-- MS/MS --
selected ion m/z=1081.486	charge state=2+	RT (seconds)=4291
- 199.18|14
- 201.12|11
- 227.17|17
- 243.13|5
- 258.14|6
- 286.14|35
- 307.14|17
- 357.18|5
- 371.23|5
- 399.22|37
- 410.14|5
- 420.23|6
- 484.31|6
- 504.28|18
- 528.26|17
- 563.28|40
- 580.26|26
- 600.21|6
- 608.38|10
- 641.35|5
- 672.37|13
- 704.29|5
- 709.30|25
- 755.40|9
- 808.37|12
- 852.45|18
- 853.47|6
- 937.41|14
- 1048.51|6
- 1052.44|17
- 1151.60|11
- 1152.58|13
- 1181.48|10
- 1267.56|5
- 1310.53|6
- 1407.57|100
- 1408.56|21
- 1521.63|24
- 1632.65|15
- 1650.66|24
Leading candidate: LLGDIENPEEDEVEC(cam)LC(cam)K, confident
Modified residues: carbamidomethylation on C15 and carbamidomethylation on C17; Chemical formula: C89H144N22O36S2; Theoretical neutral mass: 2160.9555 Da; Explained intensity: 71%; Taxon: Phaeocystis antarctica; Order taken from the database: G3-D4, C17-K18
Assigned peaks:
199.18	a2
227.17	b2
243.13	IE internal
286.14	LGD internal
307.14	y2
357.18	IEN internal
371.23	a4
399.22	b4
420.23	y3
580.26	y4
600.21	PEEDE internal
641.35	b6
704.29	y11^2
709.30	y5
755.40	b7
808.37	y6
852.45	b8
937.41	y7
1052.44	y8
1181.48	y9
1310.53	y10
1407.57	y11
1521.63	y12
1632.65	y13-18
1650.66	y13

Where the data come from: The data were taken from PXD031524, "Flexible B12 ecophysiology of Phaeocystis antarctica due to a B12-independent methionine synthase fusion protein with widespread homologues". The specimen is from Phaeocystis antarctica. Proteolysis was carried out with trypsin. Spectra from Q Exactive.